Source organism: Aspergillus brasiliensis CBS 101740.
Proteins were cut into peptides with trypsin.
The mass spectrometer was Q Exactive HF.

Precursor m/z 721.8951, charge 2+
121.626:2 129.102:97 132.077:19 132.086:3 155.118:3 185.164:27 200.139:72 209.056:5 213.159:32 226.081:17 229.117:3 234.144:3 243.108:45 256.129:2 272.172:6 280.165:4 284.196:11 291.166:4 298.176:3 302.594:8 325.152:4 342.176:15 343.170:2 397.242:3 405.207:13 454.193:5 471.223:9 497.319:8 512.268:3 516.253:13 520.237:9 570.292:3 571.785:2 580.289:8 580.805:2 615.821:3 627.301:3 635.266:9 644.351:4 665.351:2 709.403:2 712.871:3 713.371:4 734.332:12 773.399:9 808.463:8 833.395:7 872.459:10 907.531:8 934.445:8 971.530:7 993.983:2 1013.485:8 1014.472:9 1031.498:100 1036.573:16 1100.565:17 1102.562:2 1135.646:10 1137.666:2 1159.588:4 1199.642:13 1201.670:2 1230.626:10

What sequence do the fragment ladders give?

Precursor (2+) at m/z 721.8951: neutral mass 1441.776 Da.

y ladder as read from the C-terminus, with water plus a proton (19.018) as the base:
y2 234.144: +215.126 = a mass that would fit K + S
y3 291.166: +57.022 = G
y4 405.207: +114.041 = N
y5 520.237: +115.030 = D
y6 635.266: +115.029 = D
y7 734.332: +99.066 = V
y8 833.395: +99.063 = V
y9 934.445: +101.050 = T
y10 1031.498: +97.053 = P
y11 1159.588: +128.090 = K
y12 1230.626: +71.038 = A
Intact peptide (MH+) less the final y ion: 212.16 = a mass that would fit L/I + V

The b-ion series, read from the N-terminus, with a start of 1.007 (one proton):
b2 213.159: +212.152 = a mass that would fit L/I + V
b3 284.196: +71.037 = A

Combined: <gap 212.152>AKPTVVDDNG<gap 215.126>. These steps give only the mass of each gap.

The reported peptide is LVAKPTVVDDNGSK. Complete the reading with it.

The gap of 212.152 is LV, calculated 212.152.
The gap of 215.126 is SK, calculated 215.127.
Total: 1441.778 Da calculated, 1441.776 Da from the precursor.

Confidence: 0.99
Assignments: y1-H2O 129.102 | a2 185.164 | b2 213.159 | y2 234.144 | internal-PTV-H2O 280.165 | b3 284.196 | y3 291.166 | internal-PTV 298.176 | internal-PTVV 397.242 | y4 405.207 | internal-PTVVD 512.268 | y10++ 516.253 | y5 520.237 | y11-NH3++ 571.785 | y12++ 615.821 | internal-PTVVDD 627.301 | y6 635.266 | y13++ 665.351 | prec-NH3++ 713.371 | y7 734.332 | y8 833.395 | y9 934.445 | y10-H2O 1013.485 | y10-NH3 1014.472 | y10 1031.498 | y11 1159.588 | y12 1230.626